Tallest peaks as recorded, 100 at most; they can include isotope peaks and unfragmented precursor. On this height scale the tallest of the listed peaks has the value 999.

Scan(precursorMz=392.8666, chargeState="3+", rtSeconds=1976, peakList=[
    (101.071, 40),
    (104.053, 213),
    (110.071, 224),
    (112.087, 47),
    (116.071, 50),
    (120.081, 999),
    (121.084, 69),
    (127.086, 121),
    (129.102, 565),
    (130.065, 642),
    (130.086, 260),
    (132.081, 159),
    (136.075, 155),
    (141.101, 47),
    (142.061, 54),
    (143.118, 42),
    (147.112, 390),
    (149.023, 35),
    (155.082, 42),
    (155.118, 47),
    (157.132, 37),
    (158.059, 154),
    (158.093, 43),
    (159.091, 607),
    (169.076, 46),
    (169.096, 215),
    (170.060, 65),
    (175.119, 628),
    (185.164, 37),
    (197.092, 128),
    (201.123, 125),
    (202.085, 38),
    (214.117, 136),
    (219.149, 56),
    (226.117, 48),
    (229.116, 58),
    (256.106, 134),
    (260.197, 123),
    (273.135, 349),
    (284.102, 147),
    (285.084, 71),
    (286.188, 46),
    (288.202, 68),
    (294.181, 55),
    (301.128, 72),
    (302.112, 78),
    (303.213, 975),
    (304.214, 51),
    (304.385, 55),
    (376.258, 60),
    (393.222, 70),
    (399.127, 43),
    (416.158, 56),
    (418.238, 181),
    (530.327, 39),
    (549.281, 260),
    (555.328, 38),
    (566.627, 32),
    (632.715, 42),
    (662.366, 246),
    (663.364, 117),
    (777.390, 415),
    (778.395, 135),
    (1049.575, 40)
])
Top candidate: VNWDLMDKR (99%)
Elemental formula: C51H81N15O15S
Calculated monoisotopic mass: 1175.5757 Da
Precursor mass error: +1.9 ppm
Bond coverage: 7 of 8
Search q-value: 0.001
Observed mass: 1175.578 Da
Peak assignments:
| m/z | ion |
|---|---|
| 303.213 | y2 |
| 175.119 | y1 |
| 159.091 | immonium W |
| 777.390 | y6 |
| 549.281 | y4 |
| 662.366 | y5 |
| 104.053 | immonium M |
| 418.238 | y3 |
| 214.117 | b2 |
| 778.395 | y6 isotope |
| 197.092 | b2-NH3 |
| 663.364 | y5 isotope |
| 416.158 | NWD internal |
| 304.214 | y2 isotope |
| 112.087 | immonium R-NH3 |
| 286.188 | y2-NH3 |
| 158.093 | y1-NH3 |

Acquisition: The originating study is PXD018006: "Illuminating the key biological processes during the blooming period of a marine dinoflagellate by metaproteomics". Sample origin: Prorocentrum donghaiense. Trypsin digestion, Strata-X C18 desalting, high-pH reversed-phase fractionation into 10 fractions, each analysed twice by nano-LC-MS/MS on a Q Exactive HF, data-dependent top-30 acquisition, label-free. Conditions of this sample: material: cells (field phytoplankton); setting: coastal sea, dinoflagellate bloom area; extract: tryptic peptides, high-pH reversed-phase fraction. Enzyme used for proteolysis: trypsin. Acquisition: HCD on Q Exactive HF.